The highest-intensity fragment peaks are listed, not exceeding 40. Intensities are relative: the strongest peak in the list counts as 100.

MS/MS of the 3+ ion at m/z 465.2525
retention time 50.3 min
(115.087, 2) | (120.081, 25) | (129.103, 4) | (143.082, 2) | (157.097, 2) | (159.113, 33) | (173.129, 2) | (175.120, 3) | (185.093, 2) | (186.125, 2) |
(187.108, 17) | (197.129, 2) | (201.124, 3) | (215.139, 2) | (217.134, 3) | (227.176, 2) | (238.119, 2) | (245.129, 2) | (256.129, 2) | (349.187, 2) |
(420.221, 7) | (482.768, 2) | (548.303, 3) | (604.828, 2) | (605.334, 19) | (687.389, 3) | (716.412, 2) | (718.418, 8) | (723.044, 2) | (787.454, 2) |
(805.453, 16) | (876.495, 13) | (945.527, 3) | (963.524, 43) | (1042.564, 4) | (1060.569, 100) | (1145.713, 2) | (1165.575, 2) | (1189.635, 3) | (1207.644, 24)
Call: SVFPSASLGKASSR
Posterior probability: 99%
Mods: none; Calculated mass: 1392.7361 Da; Precursor error: -0.3 ppm; Explained intensity: 91%; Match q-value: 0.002; Source protein: F-box only protein 34 (FBXO34, Q9NWN3); Protein positions: 46-59; Taxon: Homo sapiens; Order not shown by the fragments: S1-V2, G9-K10
Peaks accounted for: 120.081 -> Imm-F | 157.097 -> int. PS-CO | 159.113 -> a2+ | 173.129 -> int. SL-CO | 175.120 -> y1+ | 185.093 -> int. PS | 186.125 -> int. GK | 187.108 -> b2+ | 201.124 -> int. SL | 238.119 -> int. PSA-H2O | 245.129 -> y2-NH3+ | 256.129 -> int. PSA | 349.187 -> y3+ | 420.221 -> y4+ | 605.334 -> y6+ | 718.418 -> y7+ | 787.454 -> y8-H2O+ | 805.453 -> y8+ | 876.495 -> y9+ | 945.527 -> y10-H2O+ | 963.524 -> y10+ | 1042.564 -> y11-H2O+ | 1060.569 -> y11+ | 1189.635 -> y12-H2O+ | 1207.644 -> y12+

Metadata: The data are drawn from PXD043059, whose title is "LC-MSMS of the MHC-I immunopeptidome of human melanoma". Organism of origin: Homo sapiens. Sample conditions: extract: MHC class I immunoprecipitated peptides. Data were acquired on peptides that had not been treated with a protease. The instrument in this experiment was orbitrap.